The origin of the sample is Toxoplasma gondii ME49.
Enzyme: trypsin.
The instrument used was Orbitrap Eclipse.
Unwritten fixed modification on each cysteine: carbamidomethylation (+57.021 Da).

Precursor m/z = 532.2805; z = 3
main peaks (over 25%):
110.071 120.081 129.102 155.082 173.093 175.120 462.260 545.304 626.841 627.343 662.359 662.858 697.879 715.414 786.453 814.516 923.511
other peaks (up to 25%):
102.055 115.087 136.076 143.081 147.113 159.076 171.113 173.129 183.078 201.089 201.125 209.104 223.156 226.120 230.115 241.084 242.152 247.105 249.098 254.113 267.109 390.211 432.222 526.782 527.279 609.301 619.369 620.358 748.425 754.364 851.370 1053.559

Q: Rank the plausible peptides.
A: EAAASLEHAGLLQER, probability 99%

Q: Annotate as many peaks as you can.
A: 175.12 [y_1], 432.22 [y_3], 545.30 [y_4], 715.41 [y_6], 786.45 [y_7], 923.51 [y_8], 462.26 [y_8²⁺], 526.78 [y_9²⁺], 626.84 [y_11²⁺], 662.36 [y_12²⁺], 697.88 [y_13²⁺], 201.09 [b_2], 183.08 [b_2-H2O], 254.11 [b_3-H2O], 102.06 [a_1], 173.09 [a_2], 115.09 [int AA-CO], 143.08 [int AA], 159.08 [int AS], 171.11 [int GL], 173.13 [int SL-CO], 201.13 [int SL], 209.10 [int HA], 230.12 [int AAS], 242.15 [int LQ], 249.10 [int EH-H2O], 267.11 [int EH], 110.07 [immonium H], 527.28 [y_9²⁺ 13C], 627.34 [y_11²⁺ 13C], 662.86 [y_12²⁺ 13C]

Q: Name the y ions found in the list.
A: y1, y3, y4, y6, y7, y8, y9, y11, y12 and y13.

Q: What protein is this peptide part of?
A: Non-specific serine/threonine protein kinase (TGME49_268370, S8F440), residues 4189 to 4203.

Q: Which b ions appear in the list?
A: b2.